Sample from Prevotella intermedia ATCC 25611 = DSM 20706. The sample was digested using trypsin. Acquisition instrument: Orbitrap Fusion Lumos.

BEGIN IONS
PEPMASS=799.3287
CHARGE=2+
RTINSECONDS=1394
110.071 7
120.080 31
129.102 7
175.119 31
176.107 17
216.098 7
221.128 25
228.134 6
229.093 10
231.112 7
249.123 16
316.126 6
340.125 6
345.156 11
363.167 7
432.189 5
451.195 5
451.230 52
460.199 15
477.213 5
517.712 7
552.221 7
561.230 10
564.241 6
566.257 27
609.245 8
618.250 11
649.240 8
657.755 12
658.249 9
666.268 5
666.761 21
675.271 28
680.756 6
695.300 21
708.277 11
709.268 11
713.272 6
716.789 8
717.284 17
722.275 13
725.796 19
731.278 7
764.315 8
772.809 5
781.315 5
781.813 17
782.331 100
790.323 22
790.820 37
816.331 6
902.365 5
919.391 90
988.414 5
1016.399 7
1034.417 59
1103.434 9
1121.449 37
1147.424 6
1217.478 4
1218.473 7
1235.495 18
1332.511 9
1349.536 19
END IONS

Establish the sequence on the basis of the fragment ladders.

The precursor is at m/z 799.3287, its charge is 2+, and its neutral mass is 1596.643 Da.

y series (read from the C-terminus; start 19.018, water plus a proton):
y1 175.119: +156.101 = R
y3 451.230: +276.111 = maybe E + F; order not shown
y4 566.257: +115.027 = D
y5 695.300: +129.043 = E
y6 782.331: +87.031 = S
y7 919.391: +137.060 = H
y8 1034.417: +115.026 = possibly D
y9 1121.449: +87.032 = S
y10 1235.495: +114.046 = N
y11 1349.536: +114.041 = N
Gap between the last y ion and the whole peptide (MH+): 248.11 = maybe F + T; order not shown

Stepping through the b ions from the N-terminus, beginning from a proton (1.007):
b2 249.123: +248.116 = maybe F + T; order not shown
b3 363.167: +114.044 = N
b4 477.213: +114.046 = N
b5 564.241: +87.028 = S
b7 816.331: +252.090 = maybe D + H; order not shown
b(n) 1147.424: +331.093 = a gap, left open
The last b ion falls 432.22 short of MH+ minus water, which corresponds to a gap, left open

Partial sequence: [248.116 Da]NNS[115.026 Da]HSED[276.111 Da]R.

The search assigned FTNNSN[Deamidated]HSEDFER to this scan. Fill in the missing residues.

- FT: calculated 248.116, observed 248.116
- N[Deamidated]: calculated 115.027, observed 115.026
- FE: calculated 276.111, observed 276.111
Total: 1596.644 Da calculated, 1596.643 Da from the precursor.

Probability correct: 99%
Labelled peaks:
ion	m/z
imm H	110.071
imm F	120.080
y1	175.119
internal TN	216.098
a2	221.128
internal NN	229.093
b2-H2O	231.112
b2	249.123
internal NNS	316.126
internal SN[Deamidated]H	340.125
b3-H2O	345.156
b3	363.167
y7-H2O++	451.195
y3	451.230
y7++	460.199
b4	477.213
y8++	517.712
y9-H2O++	552.221
y9++	561.230
b5	564.241
y4	566.257
y10-H2O++	609.245
y10++	618.250
y11-H2O++	666.268
y11-NH3++	666.761
y11++	675.271
y5	695.300
y12-H2O++	716.789
y12-NH3++	717.284
y12++	725.796
y6-H2O	764.315
y6	782.331
prec-H2O++	790.323
prec-NH3++	790.820
b7	816.331
y7-NH3	902.365
y7	919.391
y8-H2O	1016.399
y8	1034.417
y9-H2O	1103.434
y9	1121.449
b10	1147.424
y10-H2O	1217.478
y10-NH3	1218.473
y10	1235.495
y11-NH3	1332.511
y11	1349.536